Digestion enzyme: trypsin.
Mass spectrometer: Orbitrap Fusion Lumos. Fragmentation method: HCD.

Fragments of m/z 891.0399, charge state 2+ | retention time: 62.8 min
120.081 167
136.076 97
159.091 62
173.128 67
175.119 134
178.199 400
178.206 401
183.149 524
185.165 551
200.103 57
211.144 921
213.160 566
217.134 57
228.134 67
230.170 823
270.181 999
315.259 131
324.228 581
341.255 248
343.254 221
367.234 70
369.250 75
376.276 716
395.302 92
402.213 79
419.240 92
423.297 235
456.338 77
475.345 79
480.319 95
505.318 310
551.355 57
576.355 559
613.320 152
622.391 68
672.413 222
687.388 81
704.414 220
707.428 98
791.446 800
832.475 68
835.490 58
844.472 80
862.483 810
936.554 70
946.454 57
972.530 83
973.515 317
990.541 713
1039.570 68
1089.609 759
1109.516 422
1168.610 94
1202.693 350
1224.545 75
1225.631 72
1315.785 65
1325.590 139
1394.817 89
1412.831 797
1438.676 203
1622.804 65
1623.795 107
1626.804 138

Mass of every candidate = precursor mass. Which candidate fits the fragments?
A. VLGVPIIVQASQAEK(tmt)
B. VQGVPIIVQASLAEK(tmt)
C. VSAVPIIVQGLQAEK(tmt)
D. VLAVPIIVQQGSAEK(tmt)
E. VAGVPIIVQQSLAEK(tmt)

VLGVPIIVQASQAEK(tmt) (A).

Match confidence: confident
Fragment annotation: internal PI-CO at 183.15, a2 at 185.17, internal QA at 200.10, internal PI at 211.14, b2 at 213.16, internal VQ at 228.13, intact tag at 230.17, b3 at 270.18, internal PII at 324.23, a4 at 341.26, internal LGVP at 367.23, b4 at 369.25, y1 at 376.28, internal VPII at 423.30, y2 at 505.32, internal PIIVQ at 551.36, y3 at 576.36, internal PIIVQA at 622.39, y4-NH3 at 687.39, y4 at 704.41, y5 at 791.45, y6-H2O at 844.47, y6 at 862.48, y7-H2O at 972.53, y7-NH3 at 973.52, y7 at 990.54, y8 at 1089.61, y9 at 1202.69, y10 at 1315.79, y11-H2O at 1394.82, y11 at 1412.83